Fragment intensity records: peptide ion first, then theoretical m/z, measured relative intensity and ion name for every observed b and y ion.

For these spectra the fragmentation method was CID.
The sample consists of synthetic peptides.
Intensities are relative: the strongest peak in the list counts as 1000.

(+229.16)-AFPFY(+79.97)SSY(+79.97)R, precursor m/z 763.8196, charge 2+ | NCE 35
(301.207 380) <b1>
(418.149 50) <y2>
(448.276 860) <b2>
(491.659 30) <y6^2>
(505.181 70) <y3>
(540.185 40) <y7^2>
(545.328 20) <b3>
(592.213 160) <y4>
(613.720 30) <y8^2>
(692.397 230) <b4>
(835.242 80) <y5>
(935.427 120) <b5>
(982.311 130) <y6>
(1022.459 70) <b6>
(1079.364 1000) <y7>
(1109.491 20) <b7>
(1226.432 310) <y8>
(1352.520 60) <b8>

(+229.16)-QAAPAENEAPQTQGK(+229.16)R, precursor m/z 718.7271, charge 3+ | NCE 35
(358.229 220) <b1>
(359.232 50) <y4^2>
(409.756 10) <y5^2>
(429.266 290) <b2>
(473.785 20) <y6^2>
(500.303 600) <b3>
(522.312 260) <y7^2>
(532.377 10) <y2>
(557.830 650) <y8^2>
(589.398 40) <y3>
(597.356 20) <b4>
(622.351 50) <y9^2>
(668.393 110) <b5>
(679.373 200) <y10^2>
(743.894 50) <y11^2>
(779.413 30) <y12^2>
(797.435 230) <b6>
(818.505 60) <y5>
(827.939 1000) <y13^2>
(863.458 330) <y14^2>
(898.976 480) <y15^2>
(911.478 50) <b7>
(946.563 30) <y6>
(990.531 240) <b15^2>
(1040.521 260) <b8>
(1043.616 280) <y7>
(1111.558 190) <b9>
(1114.653 70) <y8>
(1243.696 10) <y9>
(1357.739 10) <y10>
(1654.871 20) <y13>

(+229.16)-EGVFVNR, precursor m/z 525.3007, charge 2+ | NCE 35
(175.119 310) <y1>
(289.162 40) <y2>
(359.213 410) <b1>
(388.230 40) <y3>
(416.234 150) <b2>
(515.303 560) <b3>
(535.299 150) <y4>
(634.367 160) <y5>
(662.371 1000) <b4>
(691.389 870) <y6>
(761.440 810) <b5>
(875.482 720) <b6>

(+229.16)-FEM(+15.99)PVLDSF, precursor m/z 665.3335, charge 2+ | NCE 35
(253.118 261) <y2>
(368.145 261) <y3>
(481.229 826) <y4>
(506.281 65) <b2>
(653.317 326) <b3>
(677.350 261) <y6>
(824.386 43) <y7>
(849.438 1000) <b5>
(962.522 869) <b6>
(1077.549 478) <b7>
(1164.581 65) <b8>

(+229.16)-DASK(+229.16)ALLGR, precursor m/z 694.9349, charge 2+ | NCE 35
(232.140 10) <y2>
(345.224 70) <y3>
(416.234 20) <b2>
(458.309 20) <y4>
(466.284 30) <b5^2>
(487.321 20) <y7^2>
(522.826 1000) <b6^2>
(529.346 30) <y5>
(579.368 100) <b7^2>
(607.879 70) <b8^2>
(860.524 20) <b4>
(886.604 20) <y6>
(931.561 20) <b5>
(973.636 30) <y7>
(1044.645 110) <b6>
(1157.729 30) <b7>
(1214.751 70) <b8>

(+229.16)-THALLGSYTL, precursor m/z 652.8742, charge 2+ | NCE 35
(233.150 81) <y2>
(331.218 16) <b1>
(396.213 48) <y3>
(411.755 290) <b6^2>
(455.271 339) <b7^2>
(468.277 113) <b2>
(487.769 32) <y9^2>
(536.803 210) <b8^2>
(539.314 436) <b3>
(540.266 177) <y5>
(587.327 1000) <b9^2>
(765.482 581) <b5>
(766.435 226) <y7>
(822.503 177) <b6>
(837.472 32) <y8>
(909.536 210) <b7>
(974.531 16) <y9>
(1072.599 113) <b8>

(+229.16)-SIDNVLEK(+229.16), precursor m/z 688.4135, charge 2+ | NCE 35
(317.202 114) <b1>
(376.276 514) <y1>
(416.260 57) <y5^2>
(430.286 86) <b2>
(505.318 486) <y2>
(545.313 1000) <b3>
(618.402 343) <y3>
(659.356 200) <b4>
(717.471 114) <y4>
(758.425 286) <b5>
(831.514 857) <y5>
(871.509 171) <b6>
(946.541 200) <y6>
(1000.551 343) <b7>
(1059.625 86) <y7>